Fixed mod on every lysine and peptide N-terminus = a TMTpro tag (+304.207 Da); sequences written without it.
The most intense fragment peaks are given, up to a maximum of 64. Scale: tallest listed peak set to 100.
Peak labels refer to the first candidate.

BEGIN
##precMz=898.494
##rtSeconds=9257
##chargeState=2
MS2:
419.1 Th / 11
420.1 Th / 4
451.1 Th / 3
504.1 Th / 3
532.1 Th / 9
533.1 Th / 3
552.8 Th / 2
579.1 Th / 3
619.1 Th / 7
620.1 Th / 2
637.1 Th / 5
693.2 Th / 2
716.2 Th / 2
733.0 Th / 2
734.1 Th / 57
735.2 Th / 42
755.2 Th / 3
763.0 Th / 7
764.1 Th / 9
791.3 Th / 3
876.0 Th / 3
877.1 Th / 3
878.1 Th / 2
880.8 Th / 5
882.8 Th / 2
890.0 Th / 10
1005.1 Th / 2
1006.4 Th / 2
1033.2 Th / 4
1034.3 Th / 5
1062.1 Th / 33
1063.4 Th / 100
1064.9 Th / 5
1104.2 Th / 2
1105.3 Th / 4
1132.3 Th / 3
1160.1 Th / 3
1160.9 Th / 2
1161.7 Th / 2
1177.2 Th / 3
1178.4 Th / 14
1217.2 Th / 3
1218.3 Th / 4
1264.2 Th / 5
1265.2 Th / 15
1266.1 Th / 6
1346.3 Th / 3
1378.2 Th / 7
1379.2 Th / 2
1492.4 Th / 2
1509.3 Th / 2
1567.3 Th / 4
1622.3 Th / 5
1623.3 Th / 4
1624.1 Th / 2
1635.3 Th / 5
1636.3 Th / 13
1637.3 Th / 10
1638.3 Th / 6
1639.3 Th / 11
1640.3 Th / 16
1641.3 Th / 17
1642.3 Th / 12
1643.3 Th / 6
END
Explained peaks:
419.1  b1
420.1  b1 M+1
451.1  y3
504.1  a2
532.1  b2
533.1  b2 M+1
579.1  y4
619.1  b3
620.1  b3 M+1
716.2  b4-H2O
734.1  b4
791.3  b5
1033.2  b7
1062.1  y9
1104.2  b8
1217.2  b9
Candidate sequences:
1) NISN(+0.98)GLEAIQYLR (confidence 98%)
Modified residues: deamidation on N4
Formula: C73[13C]7H131N19[15N]2O25
Calculated mass: 1794.9801 Da
Intensity explained: 27%
Cleavages seen: 9 of 12
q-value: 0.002
Precursor neutral mass: 1794.973 Da
Residues whose order the peaks leave open: L6-E7, Y11-R13

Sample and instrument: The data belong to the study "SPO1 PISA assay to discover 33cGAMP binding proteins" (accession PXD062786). The specimen is from Bacillus phage SPO1. Experimental condition: material: phage-infected cell lysate; extract: soluble protein after heat treatment (PISA); multiplexed conditions: buffer control, 3′3′-cGAMP 200 µM, 3′3′-cGG 200 µM; heat gradient 48–58 °C. Protease used: trypsin. Instrument and fragmentation method: Orbitrap Eclipse, CID. Expect fragment mass errors of up to 0.5 m/z.